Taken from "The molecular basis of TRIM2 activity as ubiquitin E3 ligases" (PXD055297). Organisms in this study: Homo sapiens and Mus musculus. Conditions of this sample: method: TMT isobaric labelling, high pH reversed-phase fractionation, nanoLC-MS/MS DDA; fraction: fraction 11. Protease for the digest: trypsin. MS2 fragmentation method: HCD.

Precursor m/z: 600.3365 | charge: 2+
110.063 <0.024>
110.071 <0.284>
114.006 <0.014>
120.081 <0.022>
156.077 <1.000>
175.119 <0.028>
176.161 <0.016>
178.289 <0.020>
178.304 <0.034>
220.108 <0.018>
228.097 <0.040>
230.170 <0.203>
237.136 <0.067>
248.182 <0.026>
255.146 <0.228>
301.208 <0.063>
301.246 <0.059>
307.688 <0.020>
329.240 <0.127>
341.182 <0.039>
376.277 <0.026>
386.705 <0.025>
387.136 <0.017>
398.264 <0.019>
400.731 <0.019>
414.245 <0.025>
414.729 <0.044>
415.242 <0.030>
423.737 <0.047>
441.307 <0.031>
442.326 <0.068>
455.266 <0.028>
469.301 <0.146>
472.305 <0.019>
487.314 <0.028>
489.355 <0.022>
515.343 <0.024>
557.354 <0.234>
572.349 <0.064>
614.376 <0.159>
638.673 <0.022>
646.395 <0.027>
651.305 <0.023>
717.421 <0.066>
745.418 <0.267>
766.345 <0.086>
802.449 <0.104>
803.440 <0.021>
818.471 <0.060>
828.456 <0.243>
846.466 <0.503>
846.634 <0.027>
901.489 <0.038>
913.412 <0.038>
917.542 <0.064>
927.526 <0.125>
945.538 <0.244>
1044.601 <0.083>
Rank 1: [+229.1629]-VLDGMTVVH - leaning, 70%; or [+229.1629]-VIDGMTVVH - doubtful, 30%
Mass alone cannot separate the I and L versions.
Neutral mass: 1198.658 Da
Interpreted peaks, taking the likeliest candidate:
110.063 <0.024> = ?
110.071 <0.284> = immonium H
114.006 <0.014> = ?
120.081 <0.022> = ?
156.077 <1.000> = y1
175.119 <0.028> = ?
176.161 <0.016> = ?
178.289 <0.020> = ?
178.304 <0.034> = ?
220.108 <0.018> = ?
228.097 <0.040> = ?
230.170 <0.203> = cleaved tag
237.136 <0.067> = y2-H2O
248.182 <0.026> = ?
255.146 <0.228> = y2
301.208 <0.063> = ?
301.246 <0.059> = a1
307.688 <0.020> = ?
329.240 <0.127> = b1
341.182 <0.039> = ?
376.277 <0.026> = ?
386.705 <0.025> = ?
387.136 <0.017> = ?
398.264 <0.019> = ?
400.731 <0.019> = ?
414.245 <0.025> = ?
414.729 <0.044> = ?
415.242 <0.030> = ?
423.737 <0.047> = ?
441.307 <0.031> = ?
442.326 <0.068> = b2
455.266 <0.028> = y4
469.301 <0.146> = ?
472.305 <0.019> = ?
487.314 <0.028> = ?
489.355 <0.022> = ?
515.343 <0.024> = ?
557.354 <0.234> = b3
572.349 <0.064> = ?
614.376 <0.159> = b4
638.673 <0.022> = ?
646.395 <0.027> = ?
651.305 <0.023> = ?
717.421 <0.066> = a5
745.418 <0.267> = b5
766.345 <0.086> = ?
802.449 <0.104> = ?
803.440 <0.021> = ?
818.471 <0.060> = a6
828.456 <0.243> = b6-H2O
846.466 <0.503> = b6
846.634 <0.027> = ?
901.489 <0.038> = ?
913.412 <0.038> = ?
917.542 <0.064> = a7
927.526 <0.125> = b7-H2O
945.538 <0.244> = b7
1044.601 <0.083> = b8